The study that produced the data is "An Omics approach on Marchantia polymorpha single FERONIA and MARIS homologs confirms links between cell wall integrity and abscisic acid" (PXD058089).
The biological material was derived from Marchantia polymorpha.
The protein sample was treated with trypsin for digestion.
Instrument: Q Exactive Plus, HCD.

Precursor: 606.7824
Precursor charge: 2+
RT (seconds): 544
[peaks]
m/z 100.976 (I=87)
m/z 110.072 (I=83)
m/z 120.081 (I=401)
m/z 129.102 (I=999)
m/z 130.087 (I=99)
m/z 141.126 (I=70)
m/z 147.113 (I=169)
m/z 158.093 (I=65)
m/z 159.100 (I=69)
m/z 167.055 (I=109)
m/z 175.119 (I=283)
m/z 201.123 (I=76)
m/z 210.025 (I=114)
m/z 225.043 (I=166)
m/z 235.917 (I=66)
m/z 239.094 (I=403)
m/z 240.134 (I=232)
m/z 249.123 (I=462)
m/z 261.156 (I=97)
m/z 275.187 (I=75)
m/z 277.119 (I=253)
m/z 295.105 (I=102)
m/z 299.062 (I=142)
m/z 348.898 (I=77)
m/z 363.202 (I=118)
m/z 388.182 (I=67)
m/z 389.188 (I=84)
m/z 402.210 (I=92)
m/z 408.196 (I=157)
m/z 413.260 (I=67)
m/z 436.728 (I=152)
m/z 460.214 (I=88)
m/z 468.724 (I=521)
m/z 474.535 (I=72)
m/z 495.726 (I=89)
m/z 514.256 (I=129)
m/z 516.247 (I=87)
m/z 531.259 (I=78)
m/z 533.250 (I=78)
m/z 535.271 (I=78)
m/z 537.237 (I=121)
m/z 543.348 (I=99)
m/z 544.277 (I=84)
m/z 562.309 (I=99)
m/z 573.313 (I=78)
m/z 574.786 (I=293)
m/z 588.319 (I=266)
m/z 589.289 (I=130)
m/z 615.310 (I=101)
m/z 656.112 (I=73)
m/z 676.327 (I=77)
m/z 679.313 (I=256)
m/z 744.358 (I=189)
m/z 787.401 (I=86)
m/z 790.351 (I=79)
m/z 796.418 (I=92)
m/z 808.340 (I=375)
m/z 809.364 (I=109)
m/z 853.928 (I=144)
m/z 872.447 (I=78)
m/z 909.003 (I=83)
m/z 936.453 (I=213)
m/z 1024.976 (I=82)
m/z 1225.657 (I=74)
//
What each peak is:
147.113,y1
261.156,y2
408.196,y3
537.237,y4
679.313,y6
808.340,y7
936.453,y8
468.724,y8++
533.250,y9++
277.119,b2
676.327,b6
129.102,y1-H2O
130.087,y1-NH3
544.277,y5-CH4SO
615.310,y6-CH4SO
744.358,y7-CH4SO
790.351,y7-H2O
872.447,y8-CH4SO
436.728,y8-CH4SO++
460.214,y8-NH3++
388.182,b3-NH3
516.247,b4-H2O
249.123,a2
574.786,p-CH4SO++
120.081,F immonium
Best candidate: FEKEAAEM[+15.9949]NK
Conf.: 0.99
Runners-up: -
PTMs: oxidation on M8
Formula: C51H81N13O19S
Theoretical neutral mass: 1211.5492 Da
Mass error: +0.8 ppm
Matched intensity: 55%
Bonds covered: 8 of 9
Neutral mass: 1211.550 Da
Order not fixed by the main ion series: none